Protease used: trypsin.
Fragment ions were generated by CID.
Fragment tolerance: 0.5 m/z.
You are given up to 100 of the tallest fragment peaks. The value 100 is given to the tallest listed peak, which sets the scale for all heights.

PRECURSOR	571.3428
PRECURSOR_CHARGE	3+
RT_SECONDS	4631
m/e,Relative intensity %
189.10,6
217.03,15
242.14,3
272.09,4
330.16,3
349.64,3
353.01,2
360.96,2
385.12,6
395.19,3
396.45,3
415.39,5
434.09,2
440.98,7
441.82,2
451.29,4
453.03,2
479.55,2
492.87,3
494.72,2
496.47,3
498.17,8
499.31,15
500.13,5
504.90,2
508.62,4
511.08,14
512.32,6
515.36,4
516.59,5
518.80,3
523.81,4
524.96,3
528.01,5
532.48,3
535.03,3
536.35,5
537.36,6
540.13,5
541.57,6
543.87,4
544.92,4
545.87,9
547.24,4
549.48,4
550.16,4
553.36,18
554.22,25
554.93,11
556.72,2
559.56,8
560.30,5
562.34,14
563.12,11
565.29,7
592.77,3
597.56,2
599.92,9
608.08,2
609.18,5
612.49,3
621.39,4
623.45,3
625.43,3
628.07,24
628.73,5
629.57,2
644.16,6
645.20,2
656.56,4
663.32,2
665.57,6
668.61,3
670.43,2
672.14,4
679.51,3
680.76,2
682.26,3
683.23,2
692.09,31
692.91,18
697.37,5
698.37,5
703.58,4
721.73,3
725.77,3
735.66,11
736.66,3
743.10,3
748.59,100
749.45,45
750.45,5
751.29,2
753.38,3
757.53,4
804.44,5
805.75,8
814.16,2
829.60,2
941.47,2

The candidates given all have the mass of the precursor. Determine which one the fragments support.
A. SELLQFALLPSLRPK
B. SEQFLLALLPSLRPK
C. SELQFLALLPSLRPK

Candidate C: SELQFLALLPSLRPK.

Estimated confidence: almost certain, 98%
Ions assigned: b2 (217.03); b3 (330.16); y9++ (498.17); b9-H2O++ or y13+++ (499.31); y10++ (554.22); y11++ (628.07); y12++ (692.09); y6 (697.37); y13++ (748.59)